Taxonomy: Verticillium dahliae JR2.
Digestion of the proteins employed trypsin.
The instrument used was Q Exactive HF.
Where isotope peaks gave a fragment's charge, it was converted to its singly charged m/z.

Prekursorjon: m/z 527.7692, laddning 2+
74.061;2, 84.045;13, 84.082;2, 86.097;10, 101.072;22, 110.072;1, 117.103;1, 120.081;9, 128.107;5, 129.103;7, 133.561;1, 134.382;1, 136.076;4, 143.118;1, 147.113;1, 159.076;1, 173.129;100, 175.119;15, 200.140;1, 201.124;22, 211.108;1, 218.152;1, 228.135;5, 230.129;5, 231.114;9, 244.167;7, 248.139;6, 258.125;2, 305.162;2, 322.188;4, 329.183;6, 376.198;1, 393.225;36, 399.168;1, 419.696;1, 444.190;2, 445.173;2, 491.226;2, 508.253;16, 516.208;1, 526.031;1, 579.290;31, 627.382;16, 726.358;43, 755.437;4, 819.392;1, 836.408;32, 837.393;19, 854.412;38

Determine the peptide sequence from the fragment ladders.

Neutral precursor mass: 1053.524 Da, from m/z 527.7692 at charge 2+.

y-ion ladder, read starting at the C-terminus, from H2O plus a proton (19.018):
y1 175.119: +156.101 = R
y2 322.188: +147.069 = F
y3 393.225: +71.037 = A
y4 508.253: +115.028 = D
y5 579.290: +71.037 = A
y6 726.358: +147.068 = F
y7 854.412: +128.054 = Q
What remains between the final y ion and the whole peptide (MH+)? 200.12 = a mass that would fit L/I + S, or T + V

b series, N-terminal end first, starting from the mass of a proton (1.007):
b2 201.124: +200.117 = a mass that would fit L/I + S, or T + V
b3 329.183: +128.059 = Q

Result: [200.117]QFADAFR, incomplete where a mass is shown.

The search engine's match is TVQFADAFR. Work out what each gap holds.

Gap 200.117 -> TV (200.116)
Peptide mass: 1053.524 Da (calculated).

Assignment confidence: secure, 99%
What each peak is: 173.13 [a2], 726.36 [y6], 854.41 [y7], 393.23 [y3], 836.41 [y7-H2O], 579.29 [y5], 201.12 [b2], 101.07 [imm(Q)], 837.39 [y7-NH3], 508.25 [y4], 175.12 [y1], 84.05 [imm(Q-NH3)], 120.08 [imm(F)], 329.18 [b3], 228.14 [int. VQ], 322.19 [y2], 305.16 [y2-NH3], 74.06 [a1], 491.23 [y4-NH3], 376.20 [y3-NH3], 200.14 [int. VQ-CO]